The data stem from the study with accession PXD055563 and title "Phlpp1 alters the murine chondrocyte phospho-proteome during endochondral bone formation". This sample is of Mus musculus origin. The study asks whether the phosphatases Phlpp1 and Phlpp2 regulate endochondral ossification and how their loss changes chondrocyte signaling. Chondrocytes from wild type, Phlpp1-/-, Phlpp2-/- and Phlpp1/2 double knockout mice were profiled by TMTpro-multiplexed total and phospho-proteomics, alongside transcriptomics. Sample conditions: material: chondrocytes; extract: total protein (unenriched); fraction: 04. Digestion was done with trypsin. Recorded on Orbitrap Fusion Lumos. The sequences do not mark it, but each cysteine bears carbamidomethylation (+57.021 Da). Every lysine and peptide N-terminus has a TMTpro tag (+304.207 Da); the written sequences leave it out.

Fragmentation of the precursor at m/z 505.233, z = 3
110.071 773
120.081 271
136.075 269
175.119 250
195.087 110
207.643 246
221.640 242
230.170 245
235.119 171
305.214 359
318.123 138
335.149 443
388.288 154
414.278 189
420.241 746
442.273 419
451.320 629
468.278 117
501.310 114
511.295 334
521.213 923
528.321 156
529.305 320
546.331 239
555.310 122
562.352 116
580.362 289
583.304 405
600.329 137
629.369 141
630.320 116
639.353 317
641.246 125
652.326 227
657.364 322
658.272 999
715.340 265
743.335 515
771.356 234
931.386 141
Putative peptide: DYCIHGECR
Estimated confidence: 0.99
Molecular formula: C56[13C]7H97N17[15N]2O20S2 | Calculated monoisotopic mass: 1512.6774 Da | Explained intensity: 55% | Source protein: Proheparin-binding EGF-like growth factor (Hbegf, Q06186) | Precursor neutral mass: 1512.677 Da
Identified fragments:
110.071 773 Imm-H
120.081 271 n/a
136.075 269 Imm-Y
175.119 250 y1
195.087 110 HG internal
207.643 246 n/a
221.640 242 n/a
230.170 245 n/a
235.119 171 n/a
305.214 359 whole tag
318.123 138 y2-NH3
335.149 443 y2
388.288 154 n/a
414.278 189 n/a
420.241 746 b1
442.273 419 n/a
451.320 629 n/a
468.278 117 n/a
501.310 114 n/a
511.295 334 n/a
521.213 923 y4
528.321 156 n/a
529.305 320 n/a
546.331 239 n/a
555.310 122 a2
562.352 116 n/a
580.362 289 n/a
583.304 405 b2
600.329 137 n/a
629.369 141 n/a
630.320 116 n/a
639.353 317 n/a
641.246 125 y5-NH3
652.326 227 n/a
657.364 322 n/a
658.272 999 y5
715.340 265 a3
743.335 515 b3
771.356 234 y6
931.386 141 y7